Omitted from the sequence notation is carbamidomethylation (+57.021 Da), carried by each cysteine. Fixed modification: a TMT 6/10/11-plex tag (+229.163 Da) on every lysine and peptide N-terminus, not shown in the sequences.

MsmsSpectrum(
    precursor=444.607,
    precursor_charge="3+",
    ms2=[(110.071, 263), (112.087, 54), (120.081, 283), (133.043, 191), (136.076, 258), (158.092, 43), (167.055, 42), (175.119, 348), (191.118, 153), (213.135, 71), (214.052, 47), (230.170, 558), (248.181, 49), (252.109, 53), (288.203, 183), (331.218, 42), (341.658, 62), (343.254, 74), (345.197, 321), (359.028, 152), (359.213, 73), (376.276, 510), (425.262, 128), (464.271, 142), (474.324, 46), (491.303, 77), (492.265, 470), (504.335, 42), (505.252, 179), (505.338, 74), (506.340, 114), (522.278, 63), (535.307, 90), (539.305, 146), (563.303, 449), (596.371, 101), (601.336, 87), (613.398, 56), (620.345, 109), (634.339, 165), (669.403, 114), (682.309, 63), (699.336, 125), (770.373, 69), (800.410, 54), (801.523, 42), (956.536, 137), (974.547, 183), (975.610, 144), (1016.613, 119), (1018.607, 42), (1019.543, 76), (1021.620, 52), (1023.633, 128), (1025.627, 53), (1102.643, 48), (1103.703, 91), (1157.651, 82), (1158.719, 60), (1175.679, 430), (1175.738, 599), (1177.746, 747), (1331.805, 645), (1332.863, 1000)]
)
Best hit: LNRVEDK
Est. probability: 0.90
Other candidates: none close
Modified residues: only the fixed ones
Calculated mass: 1330.7974 Da
Matched intensity: 20%
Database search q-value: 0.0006
Protein: Potassium voltage-gated channel subfamily KQT member 1 (KCNQ1, P51787)
Residues: 592-598
Organism: Homo sapiens
Assigned peaks: R-NH3 immonium = 112.09, cleaved tag = 230.17, b1 = 343.25, y1 = 376.28, y2 = 491.30, b3-NH3 = 596.37, b3 = 613.40, y3 = 620.35, b6 = 956.54, precursor = 1331.81

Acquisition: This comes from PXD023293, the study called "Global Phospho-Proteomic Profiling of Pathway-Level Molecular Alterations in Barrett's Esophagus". Taxon: Homo sapiens. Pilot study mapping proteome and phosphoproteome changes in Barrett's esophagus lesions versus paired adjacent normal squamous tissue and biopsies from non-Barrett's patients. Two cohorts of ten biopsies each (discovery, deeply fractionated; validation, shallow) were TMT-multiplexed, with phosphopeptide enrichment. Conditions of this sample: material: esophageal biopsy; multiplexed: Barrett's esophagus, paired adjacent normal and non-Barrett's control biopsies. Protease for the digest: trypsin. Tandem mass spectra were obtained on Q Exactive HF-X. These are deconvoluted peaks, so an ion of higher charge, the precursor included, can appear at its 1+ m/z.